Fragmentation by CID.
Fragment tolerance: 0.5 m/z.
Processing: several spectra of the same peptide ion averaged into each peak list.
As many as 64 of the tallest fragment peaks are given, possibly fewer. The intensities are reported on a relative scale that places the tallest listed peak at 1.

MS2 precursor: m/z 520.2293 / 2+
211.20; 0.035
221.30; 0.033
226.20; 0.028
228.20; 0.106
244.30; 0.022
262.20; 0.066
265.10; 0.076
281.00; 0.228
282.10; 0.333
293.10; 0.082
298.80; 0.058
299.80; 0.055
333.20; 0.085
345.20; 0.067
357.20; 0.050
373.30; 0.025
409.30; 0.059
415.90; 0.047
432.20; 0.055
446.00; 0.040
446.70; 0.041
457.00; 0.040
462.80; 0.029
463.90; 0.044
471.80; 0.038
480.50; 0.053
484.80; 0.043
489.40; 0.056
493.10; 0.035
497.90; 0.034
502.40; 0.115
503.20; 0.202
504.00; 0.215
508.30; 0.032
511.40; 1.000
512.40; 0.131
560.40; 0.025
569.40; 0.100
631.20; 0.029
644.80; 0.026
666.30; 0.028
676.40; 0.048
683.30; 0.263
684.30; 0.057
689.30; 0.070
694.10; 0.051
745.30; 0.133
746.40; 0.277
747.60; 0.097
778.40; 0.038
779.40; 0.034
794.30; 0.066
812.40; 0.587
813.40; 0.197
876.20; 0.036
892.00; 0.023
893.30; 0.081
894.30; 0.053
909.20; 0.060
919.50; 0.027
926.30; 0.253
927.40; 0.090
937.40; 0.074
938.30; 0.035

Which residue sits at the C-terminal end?
Lysine, symbol K.

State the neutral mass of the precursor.
1038.444 Da. Working: subtract the proton mass 1.00728 from the m/z, then multiply by 2.

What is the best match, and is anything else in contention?
INENC[Carbamidomethyl]FDK [firm]

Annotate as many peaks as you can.
* 211.20 = b2-NH3
* 228.20 = b2
* 262.20 = y2
* 333.20 = y5-H2O²⁺
* 357.20 = b3
* 409.30 = y3
* 511.40 = precursor-H2O²⁺
* 569.40 = y4
* 631.20 = b5
* 666.30 = y5-NH3
* 683.30 = y5
* 684.30 = y5 iso1
* 778.40 = b6
* 794.30 = y6-H2O
* 812.40 = y6
* 813.40 = y6 iso1
* 893.30 = b7
* 894.30 = b7 iso1
* 926.30 = y7
* 927.40 = y7 iso1

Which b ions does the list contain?
b2, b3, b5, b6 and b7.

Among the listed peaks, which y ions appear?
y2, y3, y4, y5, y6 and y7.

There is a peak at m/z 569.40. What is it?
The annotation at m/z 569.40 is y4, which stands for the last 4 residues (CFDK), charge 1+.

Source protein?
Mitochondrial import inner membrane translocase subunit tim13 (tim13, Q10481), residues 41 to 48.